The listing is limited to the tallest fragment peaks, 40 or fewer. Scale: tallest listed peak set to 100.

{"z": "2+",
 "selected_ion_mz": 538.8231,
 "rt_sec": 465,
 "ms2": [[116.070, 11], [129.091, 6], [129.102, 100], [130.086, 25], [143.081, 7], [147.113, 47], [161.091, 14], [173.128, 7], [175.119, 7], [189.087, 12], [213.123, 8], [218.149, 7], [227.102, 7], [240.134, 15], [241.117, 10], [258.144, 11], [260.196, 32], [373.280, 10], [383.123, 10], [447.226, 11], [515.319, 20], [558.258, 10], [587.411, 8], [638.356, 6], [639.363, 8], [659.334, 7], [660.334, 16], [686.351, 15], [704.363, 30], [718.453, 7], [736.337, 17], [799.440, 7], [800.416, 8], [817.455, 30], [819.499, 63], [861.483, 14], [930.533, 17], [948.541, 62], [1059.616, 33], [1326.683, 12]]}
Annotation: 129.102 (y1-18); 130.086 (y1-17); 147.113 (y1); 240.134 (b2-18); 241.117 (b2-17); 258.144 (b2); 260.196 (y2); 373.280 (y3); 447.226 (int(TMTL)); 587.411 (y5); 686.351 (b6-18); 704.363 (b6); 718.453 (y6); 799.440 (b7-18); 800.416 (b7-17); 817.455 (b7); 819.499 (y7); 930.533 (b8); 948.541 (y8)
Match: KETMTLILK (confidence 0.99)
Modified residues: none
Molecular formula: C48H89N11O14S
Calculated mass: 1075.6311 Da
Bonds covered: 7 of 8
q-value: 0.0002
Observed mass: 1075.632 Da

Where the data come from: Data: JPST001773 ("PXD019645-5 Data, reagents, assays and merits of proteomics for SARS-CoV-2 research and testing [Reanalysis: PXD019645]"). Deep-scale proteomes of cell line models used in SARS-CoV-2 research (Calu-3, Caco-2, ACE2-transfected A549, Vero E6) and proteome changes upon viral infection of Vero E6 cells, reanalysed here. Digestion of the proteins employed trypsin. Analysis was carried out on Orbitrap Fusion Lumos.